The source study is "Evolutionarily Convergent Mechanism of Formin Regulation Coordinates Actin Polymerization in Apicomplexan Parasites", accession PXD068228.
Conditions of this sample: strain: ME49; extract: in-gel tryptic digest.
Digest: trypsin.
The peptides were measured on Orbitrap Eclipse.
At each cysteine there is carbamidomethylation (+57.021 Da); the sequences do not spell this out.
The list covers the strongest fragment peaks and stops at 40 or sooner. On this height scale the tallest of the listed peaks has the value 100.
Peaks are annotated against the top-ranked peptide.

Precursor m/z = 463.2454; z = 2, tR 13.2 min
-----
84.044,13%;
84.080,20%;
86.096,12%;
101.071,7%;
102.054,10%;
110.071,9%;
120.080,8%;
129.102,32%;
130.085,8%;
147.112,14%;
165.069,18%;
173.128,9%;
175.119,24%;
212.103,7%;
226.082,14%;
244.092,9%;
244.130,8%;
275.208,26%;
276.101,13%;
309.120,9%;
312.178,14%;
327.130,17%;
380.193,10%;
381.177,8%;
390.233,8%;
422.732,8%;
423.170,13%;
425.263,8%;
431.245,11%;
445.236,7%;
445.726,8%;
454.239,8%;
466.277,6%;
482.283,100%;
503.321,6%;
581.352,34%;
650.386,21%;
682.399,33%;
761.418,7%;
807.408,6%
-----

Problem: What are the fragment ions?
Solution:
y1-H2O	129.10
y2	275.21
y5	650.39
imm K-NH3	84.08
y1	147.11
imm Q-NH3	84.04
b3	423.17
b2	276.10
imm L/I	86.10
prec-CH4SO^2+	431.25
y1-NH3	130.09
prec-H2O^2+	454.24
imm F	120.08
y3	390.23
y6-NH3	761.42
b2-CH4SO	212.10
imm Q	101.07
y4	503.32

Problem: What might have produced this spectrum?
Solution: M(+15.99)QFIDKK (near certain, 99%)

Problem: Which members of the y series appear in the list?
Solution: y1, y2, y3, y4 and y5.